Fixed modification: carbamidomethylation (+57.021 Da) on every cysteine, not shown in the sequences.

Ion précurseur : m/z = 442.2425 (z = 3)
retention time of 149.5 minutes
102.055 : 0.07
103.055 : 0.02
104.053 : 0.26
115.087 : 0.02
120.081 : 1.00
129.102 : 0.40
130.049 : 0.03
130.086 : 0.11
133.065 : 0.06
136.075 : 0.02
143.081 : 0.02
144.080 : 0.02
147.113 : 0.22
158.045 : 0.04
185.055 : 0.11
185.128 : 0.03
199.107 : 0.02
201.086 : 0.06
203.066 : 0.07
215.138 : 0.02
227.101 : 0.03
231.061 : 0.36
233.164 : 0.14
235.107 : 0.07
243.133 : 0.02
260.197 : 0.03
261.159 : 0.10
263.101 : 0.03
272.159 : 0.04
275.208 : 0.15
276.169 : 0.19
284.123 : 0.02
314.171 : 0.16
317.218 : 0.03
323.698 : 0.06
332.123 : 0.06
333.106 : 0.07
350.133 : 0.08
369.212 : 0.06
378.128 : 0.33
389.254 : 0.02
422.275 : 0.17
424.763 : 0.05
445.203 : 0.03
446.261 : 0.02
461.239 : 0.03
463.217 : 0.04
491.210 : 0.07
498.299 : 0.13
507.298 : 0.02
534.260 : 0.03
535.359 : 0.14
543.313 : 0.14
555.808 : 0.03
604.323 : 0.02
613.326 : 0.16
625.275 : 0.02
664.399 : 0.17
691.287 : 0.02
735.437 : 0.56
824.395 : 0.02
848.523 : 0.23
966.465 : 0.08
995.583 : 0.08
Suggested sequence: VN[+0.9840]DFLAEIFKK
How sure: 99%
Alternative assignments: none
Modified residues: deamidation on N2; Intensity explained: 79%; Bonds covered: 10 of 10; Protein match: Cytoskeleton-associated protein 5 (CKAP5, Q14008); Position in protein: 1829-1839; Protein's organism: Homo sapiens; Measured neutral mass: 1323.706 Da; Order not shown by the fragments: none
Assigned peaks: [(120.081, "Imm-F"), (735.437, "y6"), (129.102, "y1-H2O"), (231.061, "N[+0.9840]D internal"), (378.128, "N[+0.9840]DF internal"), (848.523, "y7"), (147.113, "y1"), (276.169, "FK internal"), (422.275, "y3"), (664.399, "y5"), (613.326, "y10++"), (314.171, "LAE internal"), (275.208, "y2"), (535.359, "y4"), (233.164, "FL-CO internal"), (498.299, "y8++"), (130.086, "y1-NH3"), (261.159, "FL internal"), (995.583, "y8"), (491.210, "N[+0.9840]DFL internal"), (235.107, "DF-CO internal"), (203.066, "N[+0.9840]D-CO internal"), (102.055, "Imm-E"), (323.698, "y5-H2O++"), (201.086, "AE internal"), (424.763, "y7++"), (461.239, "FLAE internal"), (185.128, "LA internal"), (263.101, "DF internal"), (555.808, "y9++"), (389.254, "IFK internal"), (215.138, "EI-CO internal"), (604.323, "y10-H2O++"), (243.133, "EI internal")]

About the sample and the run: Organism(s): Homo sapiens. Recorded for this sample: strain: K562; treatment: none (nuclear proteome); extract: nuclear extract, FASP digest; method: label-free, SAX fractionation; fraction: SAX pH 3. enzyme=trypsin. Tandem mass spectra were obtained by HCD.